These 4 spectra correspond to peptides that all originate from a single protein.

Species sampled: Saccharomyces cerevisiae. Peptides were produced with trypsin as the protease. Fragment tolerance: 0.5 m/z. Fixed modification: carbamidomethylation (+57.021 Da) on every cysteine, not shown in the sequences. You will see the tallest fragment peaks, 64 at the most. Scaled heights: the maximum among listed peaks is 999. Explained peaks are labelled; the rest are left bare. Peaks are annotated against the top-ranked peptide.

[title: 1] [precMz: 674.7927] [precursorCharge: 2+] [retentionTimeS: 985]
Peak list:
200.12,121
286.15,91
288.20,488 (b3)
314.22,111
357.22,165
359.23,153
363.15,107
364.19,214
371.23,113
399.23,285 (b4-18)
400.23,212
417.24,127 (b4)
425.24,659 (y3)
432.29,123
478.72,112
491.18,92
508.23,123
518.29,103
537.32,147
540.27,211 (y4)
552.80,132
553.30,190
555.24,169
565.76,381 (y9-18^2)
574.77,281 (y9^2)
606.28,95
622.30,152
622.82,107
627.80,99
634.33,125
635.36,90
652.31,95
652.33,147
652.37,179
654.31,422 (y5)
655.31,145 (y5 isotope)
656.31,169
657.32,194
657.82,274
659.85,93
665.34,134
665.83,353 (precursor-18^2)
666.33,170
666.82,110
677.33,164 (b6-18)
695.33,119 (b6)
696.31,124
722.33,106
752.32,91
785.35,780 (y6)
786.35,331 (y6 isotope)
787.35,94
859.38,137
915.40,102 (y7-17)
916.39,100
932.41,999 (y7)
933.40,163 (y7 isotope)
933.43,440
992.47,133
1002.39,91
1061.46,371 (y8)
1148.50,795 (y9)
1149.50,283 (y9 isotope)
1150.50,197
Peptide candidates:
  SLSEFMNDYDK | highly likely

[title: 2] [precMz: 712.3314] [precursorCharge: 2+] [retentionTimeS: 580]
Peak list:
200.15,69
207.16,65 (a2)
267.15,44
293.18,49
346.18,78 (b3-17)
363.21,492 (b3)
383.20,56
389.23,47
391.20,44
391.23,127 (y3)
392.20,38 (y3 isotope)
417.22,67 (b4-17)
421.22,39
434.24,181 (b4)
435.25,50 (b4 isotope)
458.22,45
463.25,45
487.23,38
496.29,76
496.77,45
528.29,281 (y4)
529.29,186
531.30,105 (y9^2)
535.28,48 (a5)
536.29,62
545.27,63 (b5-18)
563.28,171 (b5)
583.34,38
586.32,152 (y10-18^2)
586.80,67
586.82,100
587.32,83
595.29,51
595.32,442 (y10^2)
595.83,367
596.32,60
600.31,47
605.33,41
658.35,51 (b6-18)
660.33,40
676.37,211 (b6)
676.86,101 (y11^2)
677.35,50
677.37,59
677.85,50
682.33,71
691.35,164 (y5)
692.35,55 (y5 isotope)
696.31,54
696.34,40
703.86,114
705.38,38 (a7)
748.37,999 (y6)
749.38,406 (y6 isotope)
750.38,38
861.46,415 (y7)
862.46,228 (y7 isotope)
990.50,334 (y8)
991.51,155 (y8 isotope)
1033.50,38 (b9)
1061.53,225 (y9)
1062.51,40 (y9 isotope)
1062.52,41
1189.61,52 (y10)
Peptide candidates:
  AYQAELGYHESR | almost certain

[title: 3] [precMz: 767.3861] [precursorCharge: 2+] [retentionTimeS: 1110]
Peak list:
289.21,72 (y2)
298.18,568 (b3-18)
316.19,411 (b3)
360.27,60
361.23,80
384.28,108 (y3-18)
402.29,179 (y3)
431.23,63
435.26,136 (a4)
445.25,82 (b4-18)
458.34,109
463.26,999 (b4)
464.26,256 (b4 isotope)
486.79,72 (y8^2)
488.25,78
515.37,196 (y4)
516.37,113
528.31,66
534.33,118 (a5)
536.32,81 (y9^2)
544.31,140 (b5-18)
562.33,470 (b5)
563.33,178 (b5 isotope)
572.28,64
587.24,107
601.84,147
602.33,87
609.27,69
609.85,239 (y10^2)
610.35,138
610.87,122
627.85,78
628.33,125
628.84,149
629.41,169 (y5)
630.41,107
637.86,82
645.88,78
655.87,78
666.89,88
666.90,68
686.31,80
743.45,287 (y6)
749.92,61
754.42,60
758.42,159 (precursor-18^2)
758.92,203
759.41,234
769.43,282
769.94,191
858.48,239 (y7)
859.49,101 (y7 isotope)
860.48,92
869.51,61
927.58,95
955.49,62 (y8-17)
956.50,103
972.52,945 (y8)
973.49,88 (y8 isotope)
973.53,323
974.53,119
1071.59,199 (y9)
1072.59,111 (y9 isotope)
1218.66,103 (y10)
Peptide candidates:
  DSIFVNDNNLLNR | almost certain

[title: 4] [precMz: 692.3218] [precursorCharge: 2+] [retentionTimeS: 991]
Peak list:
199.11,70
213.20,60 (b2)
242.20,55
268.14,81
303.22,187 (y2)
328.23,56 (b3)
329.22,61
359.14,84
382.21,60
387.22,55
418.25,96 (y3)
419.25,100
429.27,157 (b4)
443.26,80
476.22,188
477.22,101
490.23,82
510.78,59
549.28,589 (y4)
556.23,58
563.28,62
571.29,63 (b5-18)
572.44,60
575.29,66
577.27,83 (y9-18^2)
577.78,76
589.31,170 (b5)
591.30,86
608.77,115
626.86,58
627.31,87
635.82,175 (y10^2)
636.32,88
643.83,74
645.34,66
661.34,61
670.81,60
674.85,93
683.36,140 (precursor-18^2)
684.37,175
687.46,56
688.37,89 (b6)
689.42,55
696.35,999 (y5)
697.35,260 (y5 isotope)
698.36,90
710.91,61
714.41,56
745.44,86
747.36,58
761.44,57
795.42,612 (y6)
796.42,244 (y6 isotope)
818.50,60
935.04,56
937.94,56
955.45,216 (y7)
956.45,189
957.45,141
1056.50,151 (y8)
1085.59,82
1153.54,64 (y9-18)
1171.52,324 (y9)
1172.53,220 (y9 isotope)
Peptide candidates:
  LVDTCVFMDQR | almost certain

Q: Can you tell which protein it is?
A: Vacuolar membrane-associated protein IML1 (IML1, P47170).